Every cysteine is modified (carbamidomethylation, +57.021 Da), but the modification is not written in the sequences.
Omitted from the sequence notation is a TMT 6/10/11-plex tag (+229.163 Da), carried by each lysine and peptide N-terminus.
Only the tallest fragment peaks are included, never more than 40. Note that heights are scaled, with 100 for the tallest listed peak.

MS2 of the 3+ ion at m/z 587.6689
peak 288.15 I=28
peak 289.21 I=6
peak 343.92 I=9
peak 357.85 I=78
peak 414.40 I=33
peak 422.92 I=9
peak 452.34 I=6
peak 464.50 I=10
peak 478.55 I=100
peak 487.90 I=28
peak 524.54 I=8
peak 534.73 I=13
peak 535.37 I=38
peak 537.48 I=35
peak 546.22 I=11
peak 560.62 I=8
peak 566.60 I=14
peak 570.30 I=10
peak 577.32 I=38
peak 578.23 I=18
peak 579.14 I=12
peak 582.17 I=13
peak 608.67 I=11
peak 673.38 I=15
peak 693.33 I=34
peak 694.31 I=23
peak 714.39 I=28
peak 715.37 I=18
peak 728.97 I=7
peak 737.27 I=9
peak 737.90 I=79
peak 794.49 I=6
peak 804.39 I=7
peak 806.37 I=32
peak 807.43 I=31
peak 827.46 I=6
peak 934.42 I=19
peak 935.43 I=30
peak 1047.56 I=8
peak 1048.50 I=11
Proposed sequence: AIYHLQLFEELR
Match probability: 99%
Share of listed intensity explained: 65% | Species: Homo sapiens | Peptide ends: one end was not made by the enzyme | Residues whose order the peaks leave open: I2-Y3, L11-R12
Interpreted peaks: 288.15 is y2, 357.85 is b4++, 414.40 is b5++ or b2, 478.55 is b6++, 487.90 is y11+++, 524.54 is y8++, 534.73 is b7++, 546.22 is y4, 577.32 is b3, 578.23 is b3 isotope, 608.67 is b8++, 673.38 is b9++, 693.33 is y5, 714.39 is b4, 737.90 is b10++, 806.37 is y6, 827.46 is b5, 934.42 is y7, 1047.56 is y8

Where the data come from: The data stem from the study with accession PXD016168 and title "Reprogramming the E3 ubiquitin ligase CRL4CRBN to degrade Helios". The sample was obtained from Homo sapiens. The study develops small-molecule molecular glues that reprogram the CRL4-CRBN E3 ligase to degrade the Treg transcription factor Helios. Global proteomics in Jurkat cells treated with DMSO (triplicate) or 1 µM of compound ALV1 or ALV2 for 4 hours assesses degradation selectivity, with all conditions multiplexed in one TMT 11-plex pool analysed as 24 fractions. Sample details: run type: fraction series; strain: Jurkat; material: cells; health: T-cell acute lymphoblastic leukemia cell line; time: 4 hours; tmt channels: vehicle (DMSO) x3, ALV1 1 µM, ALV2 1 µM; fraction: 6. The proteins were cleaved with trypsin. Fragment spectra were generated by CID and measured on Orbitrap Fusion Lumos. Fragments were measured at unit resolution, so match them within 0.5 m/z.